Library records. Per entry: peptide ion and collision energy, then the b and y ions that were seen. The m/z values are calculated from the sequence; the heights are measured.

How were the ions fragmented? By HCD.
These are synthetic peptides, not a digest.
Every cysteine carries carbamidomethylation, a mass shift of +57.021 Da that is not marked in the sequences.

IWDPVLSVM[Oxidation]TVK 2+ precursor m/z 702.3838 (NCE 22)
mass 147.113 | rel 3 | assignment y1
mass 300.171 | rel 83 | assignment b2
mass 347.229 | rel 2 | assignment y3
mass 415.198 | rel 100 | assignment b3
mass 494.264 | rel 4 | assignment y4
mass 495.289 | rel 39 | assignment y9²⁺
mass 512.250 | rel 3 | assignment b4
mass 552.802 | rel 33 | assignment y10²⁺
mass 593.333 | rel 6 | assignment y5
mass 611.319 | rel 7 | assignment b5
mass 645.842 | rel 11 | assignment y11²⁺
mass 680.365 | rel 23 | assignment y6
mass 724.403 | rel 10 | assignment b6
mass 793.449 | rel 16 | assignment y7
mass 811.435 | rel 2 | assignment b7
mass 892.517 | rel 5 | assignment y8
mass 989.570 | rel 99 | assignment y9
mass 1104.597 | rel 89 | assignment y10
mass 1290.676 | rel 4 | assignment y11

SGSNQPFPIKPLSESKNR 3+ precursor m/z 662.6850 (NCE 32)
mass 145.061 | rel 10 | assignment b2
mass 175.119 | rel 5 | assignment y1
mass 232.093 | rel 7 | assignment b3
mass 252.648 | rel 2 | assignment y4²⁺
mass 289.162 | rel 3 | assignment y2
mass 346.136 | rel 15 | assignment b4
mass 360.685 | rel 3 | assignment y6²⁺
mass 417.257 | rel 2 | assignment y3
mass 465.754 | rel 19 | assignment y8²⁺
mass 474.194 | rel 21 | assignment b5
mass 504.289 | rel 11 | assignment y4
mass 529.801 | rel 29 | assignment y9²⁺
mass 586.343 | rel 3 | assignment y10²⁺
mass 633.331 | rel 5 | assignment y5
mass 634.870 | rel 90 | assignment y11²⁺
mass 708.404 | rel 24 | assignment y12²⁺
mass 718.315 | rel 4 | assignment b7
mass 720.363 | rel 18 | assignment y6
mass 756.930 | rel 95 | assignment y13²⁺
mass 820.960 | rel 2 | assignment y14²⁺
mass 833.448 | rel 6 | assignment y7
mass 877.981 | rel 5 | assignment y15²⁺
mass 921.497 | rel 5 | assignment y16²⁺
mass 928.452 | rel 3 | assignment b9
mass 930.500 | rel 100 | assignment y8
mass 950.008 | rel 2 | assignment y17²⁺
mass 1058.595 | rel 13 | assignment y9
mass 1171.679 | rel 3 | assignment y10
mass 1268.732 | rel 16 | assignment y11
mass 1512.853 | rel 1 | assignment y13

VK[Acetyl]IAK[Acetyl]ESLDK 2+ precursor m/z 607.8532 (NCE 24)
mass 147.113 | rel 3 | assignment y1
mass 262.140 | rel 6 | assignment y2
mass 270.181 | rel 75 | assignment b2
mass 375.224 | rel 2 | assignment y3
mass 383.265 | rel 18 | assignment b3
mass 454.302 | rel 4 | assignment b4
mass 462.256 | rel 6 | assignment y4
mass 473.266 | rel 3 | assignment y8²⁺
mass 558.319 | rel 27 | assignment y9²⁺
mass 591.298 | rel 8 | assignment y5
mass 624.408 | rel 4 | assignment b5
mass 753.451 | rel 4 | assignment b6
mass 761.404 | rel 11 | assignment y6
mass 832.441 | rel 54 | assignment y7
mass 945.525 | rel 100 | assignment y8
mass 1068.594 | rel 3 | assignment b9
mass 1115.631 | rel 3 | assignment y9